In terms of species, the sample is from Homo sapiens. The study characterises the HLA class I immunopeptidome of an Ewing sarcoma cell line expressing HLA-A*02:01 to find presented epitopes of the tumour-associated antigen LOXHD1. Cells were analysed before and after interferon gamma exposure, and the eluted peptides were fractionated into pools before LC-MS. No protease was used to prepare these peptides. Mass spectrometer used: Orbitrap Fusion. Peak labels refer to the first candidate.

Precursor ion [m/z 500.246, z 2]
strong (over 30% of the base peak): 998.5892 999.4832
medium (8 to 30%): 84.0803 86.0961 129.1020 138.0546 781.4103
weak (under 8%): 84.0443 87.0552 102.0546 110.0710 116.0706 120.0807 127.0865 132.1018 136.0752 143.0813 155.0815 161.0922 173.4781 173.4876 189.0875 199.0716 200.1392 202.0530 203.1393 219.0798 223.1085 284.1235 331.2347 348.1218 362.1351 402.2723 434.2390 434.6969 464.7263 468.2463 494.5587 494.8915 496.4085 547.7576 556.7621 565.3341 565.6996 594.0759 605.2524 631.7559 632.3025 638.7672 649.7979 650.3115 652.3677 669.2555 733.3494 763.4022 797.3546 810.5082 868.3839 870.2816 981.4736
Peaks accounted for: {"132.1018": "y1 +L", "203.1393": "y2 +A", "331.2347": "y3 +K", "402.2723": "y4 +A", "565.3341": "y5 +Y", "652.3677": "y6 +S", "781.4103": "y7 +E", "464.7263": "y8^2 +M(ox)", "219.0798": "b2 +AM(ox)", "348.1218": "b3 +E", "669.2555": "b6 +SYA", "797.3546": "b7 +K", "868.3839": "b8 +A", "434.6969": "b8^2", "763.4022": "y7-H2O", "155.0815": "b2-CH4SO", "284.1235": "b3-CH4SO", "733.3494": "b7-CH4SO", "468.2463": "p-CH4SO^2", "999.4832": "p", "84.0443": "Imm-E-H2O", "84.0803": "Imm-K-NH3", "86.0961": "Imm-L/I", "102.0546": "Imm-E", "136.0752": "Imm-Y"}
Peptide matches:
1. AM(ox)ESYAKAL - 99%
Modified residues: oxidation on M2; Theoretical neutral mass: 998.4743 Da; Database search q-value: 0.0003; Protein's organism: Homo sapiens; Stretches of unproven order: none